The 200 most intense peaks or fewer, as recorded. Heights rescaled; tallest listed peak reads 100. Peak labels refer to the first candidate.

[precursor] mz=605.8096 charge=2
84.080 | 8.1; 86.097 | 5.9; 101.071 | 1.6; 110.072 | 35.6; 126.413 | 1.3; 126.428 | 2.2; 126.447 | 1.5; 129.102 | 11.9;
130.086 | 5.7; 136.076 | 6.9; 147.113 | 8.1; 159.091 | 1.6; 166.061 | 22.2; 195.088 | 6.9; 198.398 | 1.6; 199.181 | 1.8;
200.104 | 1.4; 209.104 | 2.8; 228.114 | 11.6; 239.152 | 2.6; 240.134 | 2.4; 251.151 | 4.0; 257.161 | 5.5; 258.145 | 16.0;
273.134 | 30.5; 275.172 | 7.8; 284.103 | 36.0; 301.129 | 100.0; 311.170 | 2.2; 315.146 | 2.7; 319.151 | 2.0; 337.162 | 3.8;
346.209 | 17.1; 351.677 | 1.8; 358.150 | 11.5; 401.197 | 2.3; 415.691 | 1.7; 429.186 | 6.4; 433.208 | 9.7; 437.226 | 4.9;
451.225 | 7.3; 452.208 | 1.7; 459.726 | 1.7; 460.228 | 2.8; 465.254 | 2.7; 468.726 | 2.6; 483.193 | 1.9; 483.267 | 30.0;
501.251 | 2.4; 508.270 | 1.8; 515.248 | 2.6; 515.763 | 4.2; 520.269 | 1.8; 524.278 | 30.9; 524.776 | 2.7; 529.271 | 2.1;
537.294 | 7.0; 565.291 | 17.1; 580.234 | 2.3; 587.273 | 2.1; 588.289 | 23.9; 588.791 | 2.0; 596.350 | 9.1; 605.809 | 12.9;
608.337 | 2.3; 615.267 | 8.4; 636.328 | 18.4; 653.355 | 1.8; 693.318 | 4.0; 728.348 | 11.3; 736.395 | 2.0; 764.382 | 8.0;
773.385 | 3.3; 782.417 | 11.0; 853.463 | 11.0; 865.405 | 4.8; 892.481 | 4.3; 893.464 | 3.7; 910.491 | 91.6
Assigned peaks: 147.11 (y1) | 275.17 (y2) | 346.21 (y3) | 483.27 (y4) | 596.35 (y5) | 853.46 (y7) | 910.49 (y8) | 524.28 (y9^2) | 301.13 (b2) | 358.15 (b3) | 429.19 (b4) | 615.27 (b5) | 728.35 (b6) | 865.41 (b7) | 433.21 (b7^2) | 468.73 (b8^2) | 129.10 (y1-H2O) | 130.09 (y1-NH3) | 257.16 (y2-H2O) | 258.15 (y2-NH3) | 465.25 (y4-H2O) | 893.46 (y8-NH3) | 515.76 (y9-NH3^2) | 459.73 (b8-H2O^2) | 273.13 (a2) | 587.27 (a5) | 605.81 (precursor^2) | 195.09 (int(HG)) | 200.10 (int(AQ)) | 209.10 (int(HA)) | 251.15 (int(IH)) | 315.15 (int(GAW)) | 337.16 (int(HAQ)) | 437.23 (int(WIH)) | 84.08 (immonium K-NH3) | 86.10 (immonium L/I) | 101.07 (immonium Q) | 110.07 (immonium H) | 136.08 (immonium Y) | 159.09 (immonium W) | 524.78 (y9^2 isotope)
Leading candidate: YHGAWIHAQK
Confidence: very strong, 99%
PTMs: none
Formula: C57H79N17O13
Monoisotopic mass: 1209.6043 Da
Bond coverage: 9 of 9
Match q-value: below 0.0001
Source protein: NUP133 protein (SMACR_06181, A0A8S8ZYP3)
Location: 1163-1172
Protein's organism: Sordaria macrospora
Precursor neutral mass: 1209.605 Da
Residues the ladder does not order: none

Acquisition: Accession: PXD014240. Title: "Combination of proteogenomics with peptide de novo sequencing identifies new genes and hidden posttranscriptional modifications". Species: Sordaria macrospora. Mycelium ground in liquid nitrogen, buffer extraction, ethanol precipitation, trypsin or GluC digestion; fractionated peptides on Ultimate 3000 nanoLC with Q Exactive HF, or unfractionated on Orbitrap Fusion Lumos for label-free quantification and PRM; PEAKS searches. Conditions of this sample: strain: R19027 (wild type); genotype: wild type; genome: PRJNA391581; material: mycelium; time: 7 days; medium: BMM liquid medium; method: trypsin digestion, pH 8. The protein sample was treated with trypsin for digestion.